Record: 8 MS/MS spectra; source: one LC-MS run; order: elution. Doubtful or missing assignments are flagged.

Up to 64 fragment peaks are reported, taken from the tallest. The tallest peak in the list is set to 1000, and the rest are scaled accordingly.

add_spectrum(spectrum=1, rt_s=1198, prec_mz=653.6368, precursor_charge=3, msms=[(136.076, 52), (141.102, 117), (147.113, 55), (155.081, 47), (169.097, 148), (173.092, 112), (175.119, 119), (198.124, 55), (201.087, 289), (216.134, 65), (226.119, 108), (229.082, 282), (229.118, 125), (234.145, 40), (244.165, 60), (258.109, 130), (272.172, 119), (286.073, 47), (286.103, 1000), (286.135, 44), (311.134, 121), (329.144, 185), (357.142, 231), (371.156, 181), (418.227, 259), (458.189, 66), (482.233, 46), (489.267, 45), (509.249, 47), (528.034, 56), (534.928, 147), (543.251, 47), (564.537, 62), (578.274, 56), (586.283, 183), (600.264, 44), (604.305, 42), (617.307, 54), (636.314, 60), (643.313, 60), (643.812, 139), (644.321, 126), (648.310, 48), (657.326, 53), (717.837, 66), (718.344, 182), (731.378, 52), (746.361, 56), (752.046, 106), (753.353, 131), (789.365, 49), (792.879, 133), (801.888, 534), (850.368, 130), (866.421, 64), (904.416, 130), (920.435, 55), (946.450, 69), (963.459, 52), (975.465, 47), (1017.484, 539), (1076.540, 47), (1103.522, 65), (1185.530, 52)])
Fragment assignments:
* 141.102 = AP-CO internal
* 147.113 = y1
* 155.081 = PG internal
* 169.097 = AP internal
* 201.087 = a2
* 216.134 = y2-H2O
* 226.119 = GAP internal
* 229.082 = b2
* 234.145 = y2
* 258.109 = a3
* 286.103 = b3
* 329.144 = a4
* 357.142 = b4
* 371.156 = PASD internal
* 418.227 = y4
* 458.189 = PASDS internal
* 489.267 = y5
* 509.249 = y11 2+
* 586.283 = PASDSK internal
* 717.837 = y15 2+
* 753.353 = y16 2+
* 792.879 = y17-H2O 2+
* 801.888 = y17 2+
* 920.435 = y10
* 1017.484 = y11
Assignment: [Delta:H(2)C(2)]-SDGAPASDSKPGSSEAAPSSK
Conf.: good, 85%
Monoisotopic mass: 1957.8865 Da | From protein: Brain acid soluble protein 1 (BASP1, P80723) | Neutral mass: 1957.889 Da

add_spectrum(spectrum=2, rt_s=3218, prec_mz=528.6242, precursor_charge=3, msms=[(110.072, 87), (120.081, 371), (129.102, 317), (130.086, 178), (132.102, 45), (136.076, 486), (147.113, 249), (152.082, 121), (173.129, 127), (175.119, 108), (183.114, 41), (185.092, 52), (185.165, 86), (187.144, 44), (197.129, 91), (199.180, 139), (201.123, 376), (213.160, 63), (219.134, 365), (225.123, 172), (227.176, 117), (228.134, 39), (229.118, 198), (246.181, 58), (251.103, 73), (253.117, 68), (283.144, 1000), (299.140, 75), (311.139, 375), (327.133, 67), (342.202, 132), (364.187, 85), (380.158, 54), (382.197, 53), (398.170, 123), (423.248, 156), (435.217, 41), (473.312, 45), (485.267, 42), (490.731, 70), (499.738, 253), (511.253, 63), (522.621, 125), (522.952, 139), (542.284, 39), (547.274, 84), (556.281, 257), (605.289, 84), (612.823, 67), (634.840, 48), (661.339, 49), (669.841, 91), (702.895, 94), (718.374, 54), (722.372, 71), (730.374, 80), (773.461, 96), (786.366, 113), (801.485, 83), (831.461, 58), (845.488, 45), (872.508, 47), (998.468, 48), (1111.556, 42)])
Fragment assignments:
* 110.072 = Imm-H
* 129.102 = y1-H2O
* 130.086 = y1-NH3
* 136.076 = Imm-Y
* 147.113 = y1
* 152.082 = a1
* 246.181 = y2
* 435.217 = b6 2+
* 473.312 = y4
* 490.731 = b7-H2O 2+
* 499.738 = b7 2+
* 522.621 = prec-H2O 3+
* 522.952 = prec-NH3 3+
* 547.274 = b8-H2O 2+
* 556.281 = b8 2+
* 612.823 = b9 2+
* 669.841 = b10 2+
* 702.895 = y11 2+
* 998.468 = b7
* 1111.556 = b8
Assignment: [Acetyl]-HLREYQELLNVK
Conf.: tentative, 45%
Neutral mass: 1582.851 Da

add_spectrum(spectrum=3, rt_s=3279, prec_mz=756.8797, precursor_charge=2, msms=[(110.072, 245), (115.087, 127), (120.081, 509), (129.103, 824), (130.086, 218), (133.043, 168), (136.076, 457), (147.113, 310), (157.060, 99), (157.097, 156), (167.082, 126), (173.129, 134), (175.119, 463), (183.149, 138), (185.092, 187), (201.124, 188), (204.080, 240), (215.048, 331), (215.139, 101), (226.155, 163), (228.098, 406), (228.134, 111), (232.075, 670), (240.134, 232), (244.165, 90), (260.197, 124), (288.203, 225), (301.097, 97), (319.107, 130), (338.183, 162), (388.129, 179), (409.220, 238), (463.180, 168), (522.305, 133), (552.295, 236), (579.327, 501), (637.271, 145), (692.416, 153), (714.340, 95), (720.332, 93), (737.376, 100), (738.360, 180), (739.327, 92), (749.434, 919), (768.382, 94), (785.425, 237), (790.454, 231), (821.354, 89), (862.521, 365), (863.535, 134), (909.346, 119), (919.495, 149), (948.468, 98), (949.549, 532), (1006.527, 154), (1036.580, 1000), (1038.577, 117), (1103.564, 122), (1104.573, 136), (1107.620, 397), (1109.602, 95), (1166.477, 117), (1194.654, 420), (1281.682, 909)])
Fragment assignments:
* 133.043 = Imm-C(cam)
* 136.076 = Imm-Y
* 173.129 = SL-CO internal
* 175.119 = y1
* 201.124 = SL internal
* 204.080 = a2
* 228.134 = GLG internal
* 232.075 = b2
* 301.097 = b3-H2O
* 319.107 = b3
* 338.183 = y2
* 388.129 = b4-H2O
* 409.220 = y3
* 522.305 = y4
* 579.327 = y5
* 692.416 = y6
* 749.434 = y7
* 821.354 = b9
* 862.521 = y8
* 949.549 = y9
* 1036.580 = y10
* 1107.620 = y11
* 1194.654 = y12
* 1281.682 = y13
Assignment: AC[Carbamidomethyl]SSASSLGLGLAYR
Conf.: firm, 99%
Elemental formula: C63H105N19O22S | Monoisotopic mass: 1511.7402 Da | Neutral mass: 1511.745 Da

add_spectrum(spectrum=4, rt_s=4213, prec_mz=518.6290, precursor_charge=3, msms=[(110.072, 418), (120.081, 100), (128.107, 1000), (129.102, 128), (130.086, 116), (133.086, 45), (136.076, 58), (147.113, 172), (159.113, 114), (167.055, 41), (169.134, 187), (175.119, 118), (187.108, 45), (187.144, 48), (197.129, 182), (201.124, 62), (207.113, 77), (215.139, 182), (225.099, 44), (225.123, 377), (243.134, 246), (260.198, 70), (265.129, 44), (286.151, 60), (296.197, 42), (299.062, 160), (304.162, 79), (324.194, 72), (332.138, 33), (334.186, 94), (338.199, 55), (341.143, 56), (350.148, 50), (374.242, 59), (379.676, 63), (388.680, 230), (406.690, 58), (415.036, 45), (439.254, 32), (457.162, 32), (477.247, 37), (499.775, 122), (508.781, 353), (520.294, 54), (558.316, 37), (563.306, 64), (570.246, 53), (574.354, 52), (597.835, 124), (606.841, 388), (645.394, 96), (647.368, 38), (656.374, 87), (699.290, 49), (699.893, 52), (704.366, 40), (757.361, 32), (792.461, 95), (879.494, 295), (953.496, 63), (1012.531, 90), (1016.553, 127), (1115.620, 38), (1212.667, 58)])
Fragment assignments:
* 110.072 = Imm-H
* 120.081 = Imm-F
* 128.107 = a1
* 129.102 = y1-H2O
* 130.086 = y1-NH3
* 147.113 = y1
* 159.113 = SV-CO internal
* 169.134 = VP-CO internal
* 187.108 = SV internal
* 197.129 = VP internal
* 201.124 = SL internal
* 215.139 = a2
* 225.099 = HS internal
* 225.123 = b2-H2O
* 243.134 = b2
* 260.198 = y2
* 296.197 = VPV internal
* 324.194 = b3-H2O
* 334.186 = PVH internal
* 338.199 = b6 2+
* 374.242 = y3
* 439.254 = b4
* 499.775 = y9-H2O 2+
* 508.781 = y9 2+
* 558.316 = y10 2+
* 574.354 = y5
* 597.835 = y11-H2O 2+
* 606.841 = y11 2+
* 645.394 = y6
* 647.368 = y12-H2O 2+
* 656.374 = y12 2+
* 699.893 = y13 2+
* 792.461 = y7
* 879.494 = y8
* 1016.553 = y9
* 1115.620 = y10
* 1212.667 = y11
Assignment: [Acetyl]-ISVPVHSFASLNIK
Conf.: good, 85%
Elemental formula: C72H116N18O20 | Monoisotopic mass: 1552.8613 Da | From protein: Peripherin (PRPH, P41219) | Neutral mass: 1552.865 Da

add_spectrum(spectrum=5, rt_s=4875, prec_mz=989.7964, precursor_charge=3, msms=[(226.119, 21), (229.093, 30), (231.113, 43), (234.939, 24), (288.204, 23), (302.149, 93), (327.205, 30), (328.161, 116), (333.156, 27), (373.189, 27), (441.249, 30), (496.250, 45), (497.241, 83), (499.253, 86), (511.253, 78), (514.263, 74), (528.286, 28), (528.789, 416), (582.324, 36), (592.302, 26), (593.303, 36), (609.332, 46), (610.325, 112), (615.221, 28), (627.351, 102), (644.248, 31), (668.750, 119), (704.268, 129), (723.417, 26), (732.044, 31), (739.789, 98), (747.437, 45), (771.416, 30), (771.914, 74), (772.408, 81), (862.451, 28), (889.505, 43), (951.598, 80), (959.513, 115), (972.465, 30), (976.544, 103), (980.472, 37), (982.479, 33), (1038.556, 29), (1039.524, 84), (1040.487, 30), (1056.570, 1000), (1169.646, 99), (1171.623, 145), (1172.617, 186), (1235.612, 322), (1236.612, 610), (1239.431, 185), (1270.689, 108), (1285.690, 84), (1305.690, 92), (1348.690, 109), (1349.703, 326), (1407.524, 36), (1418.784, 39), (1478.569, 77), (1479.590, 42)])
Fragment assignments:
* 288.204 = y2
* 333.156 = b3
* 528.789 = y10 2+
* 627.351 = y12-NH3 2+
* 747.437 = y7
* 771.416 = y15-H2O 2+
* 771.914 = y15-NH3 2+
* 772.408 = y15-NH3 2+ isotope
* 862.451 = y8
* 959.513 = y9
* 1038.556 = y10-H2O
* 1039.524 = y10-NH3
* 1056.570 = y10
* 1169.646 = y11
* 1239.431 = b11
* 1270.689 = y12
* 1407.524 = b13
* 1478.569 = b14
Assignment: FGQSPSC[Carbamidomethyl]AC[Carbamidomethyl]EDPAAAFTLPPDVATSTLR at M+1
Conf.: good, 90%
Elemental formula: C127H196N34O44S2 | Monoisotopic mass: 2965.3586 Da | From protein: XK-related protein 4 (XKR4, Q5GH76) | Neutral mass: 2966.367 Da (M+1 peak)

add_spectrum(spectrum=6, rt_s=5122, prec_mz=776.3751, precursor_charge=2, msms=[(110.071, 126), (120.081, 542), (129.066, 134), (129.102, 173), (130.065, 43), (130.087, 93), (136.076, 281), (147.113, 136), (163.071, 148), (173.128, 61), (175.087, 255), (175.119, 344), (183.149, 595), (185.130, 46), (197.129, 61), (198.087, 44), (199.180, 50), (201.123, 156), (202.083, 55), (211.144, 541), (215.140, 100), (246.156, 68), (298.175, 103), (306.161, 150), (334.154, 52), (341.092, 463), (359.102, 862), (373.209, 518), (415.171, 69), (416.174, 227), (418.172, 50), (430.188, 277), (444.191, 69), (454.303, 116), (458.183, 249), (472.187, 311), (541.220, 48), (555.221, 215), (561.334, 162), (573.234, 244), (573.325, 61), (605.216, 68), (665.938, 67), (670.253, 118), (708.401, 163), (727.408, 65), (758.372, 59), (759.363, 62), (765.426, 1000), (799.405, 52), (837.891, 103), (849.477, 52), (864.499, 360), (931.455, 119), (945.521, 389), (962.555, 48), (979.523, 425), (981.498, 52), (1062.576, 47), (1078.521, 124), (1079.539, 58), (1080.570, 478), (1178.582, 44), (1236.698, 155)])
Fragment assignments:
* 120.081 = Imm-F
* 175.119 = y1
* 185.130 = LA internal
* 197.129 = LT-H2O internal
* 215.140 = LT internal
* 246.156 = y2
* 341.092 = b3-H2O
* 359.102 = b3
* 444.191 = a4
* 472.187 = b4
* 555.221 = b5-H2O
* 561.334 = y5
* 573.234 = b5
* 670.253 = b6-H2O
* 708.401 = y6
* 765.426 = y7
* 864.499 = y8
* 979.523 = y9
* 1080.570 = y10
Assignment: C[Carbamidomethyl]SQ[Ammonia-loss]LTDVGFTTLAR
Conf.: fair, 75%
Neutral mass: 1550.736 Da

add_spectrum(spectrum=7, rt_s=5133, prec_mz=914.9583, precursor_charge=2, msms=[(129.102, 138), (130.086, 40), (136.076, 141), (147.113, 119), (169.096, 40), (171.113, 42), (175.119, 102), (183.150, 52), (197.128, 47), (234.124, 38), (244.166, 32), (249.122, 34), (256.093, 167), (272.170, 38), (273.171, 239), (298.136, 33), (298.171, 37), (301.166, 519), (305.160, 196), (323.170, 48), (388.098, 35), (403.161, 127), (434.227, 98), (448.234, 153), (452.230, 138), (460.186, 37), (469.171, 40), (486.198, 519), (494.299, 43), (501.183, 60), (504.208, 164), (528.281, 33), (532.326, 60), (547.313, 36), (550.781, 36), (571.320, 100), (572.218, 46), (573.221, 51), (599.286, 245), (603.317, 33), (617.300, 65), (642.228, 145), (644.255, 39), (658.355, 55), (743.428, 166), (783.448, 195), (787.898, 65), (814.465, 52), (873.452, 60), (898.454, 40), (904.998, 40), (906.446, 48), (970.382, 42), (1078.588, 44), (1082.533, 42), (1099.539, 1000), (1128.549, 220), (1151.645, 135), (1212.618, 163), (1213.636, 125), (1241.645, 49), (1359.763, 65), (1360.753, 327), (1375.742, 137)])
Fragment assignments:
* 175.119 = y1
* 256.093 = b2
* 403.161 = b3
* 486.198 = b4-H2O
* 504.208 = b4
* 528.281 = y4-H2O
* 599.286 = b5-H2O
* 603.317 = y5
* 617.300 = b5
* 873.452 = y8
* 906.446 = prec-NH3 2+
* 1099.539 = y10
* 1212.618 = y11
Assignment: [Delta:H(2)C(2)]-DNFTLIPEGVNGIEER
Conf.: good, 90%
Monoisotopic mass: 1827.9003 Da | Neutral mass: 1827.902 Da

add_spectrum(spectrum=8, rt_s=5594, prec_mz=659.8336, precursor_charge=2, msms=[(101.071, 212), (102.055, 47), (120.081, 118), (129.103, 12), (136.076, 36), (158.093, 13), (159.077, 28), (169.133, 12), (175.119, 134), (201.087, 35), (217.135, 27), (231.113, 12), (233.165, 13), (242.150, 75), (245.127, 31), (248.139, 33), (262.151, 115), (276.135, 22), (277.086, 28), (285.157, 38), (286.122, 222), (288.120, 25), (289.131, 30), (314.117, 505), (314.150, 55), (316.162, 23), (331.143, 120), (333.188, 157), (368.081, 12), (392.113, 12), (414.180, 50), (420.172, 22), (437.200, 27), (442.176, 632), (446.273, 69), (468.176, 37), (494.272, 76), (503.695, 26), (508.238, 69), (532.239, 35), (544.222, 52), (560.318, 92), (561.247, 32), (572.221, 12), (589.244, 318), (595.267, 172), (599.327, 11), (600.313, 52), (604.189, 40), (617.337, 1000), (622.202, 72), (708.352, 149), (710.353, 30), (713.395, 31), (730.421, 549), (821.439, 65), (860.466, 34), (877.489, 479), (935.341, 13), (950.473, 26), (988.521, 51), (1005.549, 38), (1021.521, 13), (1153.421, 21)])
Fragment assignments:
* 101.071 = Imm-Q
* 120.081 = Imm-F
* 158.093 = y1-NH3
* 159.077 = AS internal
* 175.119 = y1
* 242.150 = LQ internal
* 245.127 = y2-NH3
* 248.139 = QF-CO internal
* 262.151 = y2
* 276.135 = QF internal
* 285.157 = LGN internal
* 286.122 = a3
* 314.117 = b3
* 316.162 = y3-NH3
* 333.188 = y3
* 414.180 = a4
* 442.176 = b4
* 446.273 = y4
* 494.272 = y9-H2O 2+
* 560.318 = y5
* 561.247 = a5
* 572.221 = b5-NH3
* 589.244 = b5
* 599.327 = y6-H2O
* 600.313 = y6-NH3
* 617.337 = y6
* 713.395 = y7-NH3
* 730.421 = y7
* 860.466 = y8-NH3
* 877.489 = y8
* 988.521 = y9-NH3
* 1005.549 = y9
Assignment: C[Pyro-carbamidomethyl]GLQFLGNIASR
Conf.: fair, 70%
Neutral mass: 1317.653 Da

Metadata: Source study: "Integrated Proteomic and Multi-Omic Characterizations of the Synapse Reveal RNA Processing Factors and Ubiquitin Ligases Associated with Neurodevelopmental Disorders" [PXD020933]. The study covers Homo sapiens and Mus musculus. Protein cleavage by trypsin. Setup: Q Exactive, HCD.